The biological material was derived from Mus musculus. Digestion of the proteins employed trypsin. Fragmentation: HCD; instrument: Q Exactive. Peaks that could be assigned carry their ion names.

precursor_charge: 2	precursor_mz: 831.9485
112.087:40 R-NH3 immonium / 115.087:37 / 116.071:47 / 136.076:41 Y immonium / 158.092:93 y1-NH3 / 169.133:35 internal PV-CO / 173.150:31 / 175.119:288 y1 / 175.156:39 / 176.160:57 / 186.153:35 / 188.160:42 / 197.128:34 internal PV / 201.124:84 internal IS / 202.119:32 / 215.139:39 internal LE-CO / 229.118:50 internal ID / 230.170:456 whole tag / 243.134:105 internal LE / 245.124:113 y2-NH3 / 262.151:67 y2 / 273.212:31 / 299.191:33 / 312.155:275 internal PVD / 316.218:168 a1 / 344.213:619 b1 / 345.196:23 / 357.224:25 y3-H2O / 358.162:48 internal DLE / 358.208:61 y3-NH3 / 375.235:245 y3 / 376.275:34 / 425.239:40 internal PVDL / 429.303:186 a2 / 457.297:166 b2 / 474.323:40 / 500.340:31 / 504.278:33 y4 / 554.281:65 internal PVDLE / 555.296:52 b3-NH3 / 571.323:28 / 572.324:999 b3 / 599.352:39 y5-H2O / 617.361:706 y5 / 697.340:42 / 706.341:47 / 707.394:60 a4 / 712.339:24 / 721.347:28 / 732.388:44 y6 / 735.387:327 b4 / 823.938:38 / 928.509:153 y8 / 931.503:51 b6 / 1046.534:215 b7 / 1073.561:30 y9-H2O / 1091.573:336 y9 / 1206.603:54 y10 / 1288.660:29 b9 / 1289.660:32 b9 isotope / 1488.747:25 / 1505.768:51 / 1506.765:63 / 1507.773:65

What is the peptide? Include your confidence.
1. (tmt)-NIDYPVDLEISR (confidence 99%)

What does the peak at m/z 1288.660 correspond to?
It is b9 at m/z 1288.660: the first 9 residues (NIDYPVDLE), charge 1+.

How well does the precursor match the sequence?
Computed m/z 831.9486, giving -0.2 ppm error.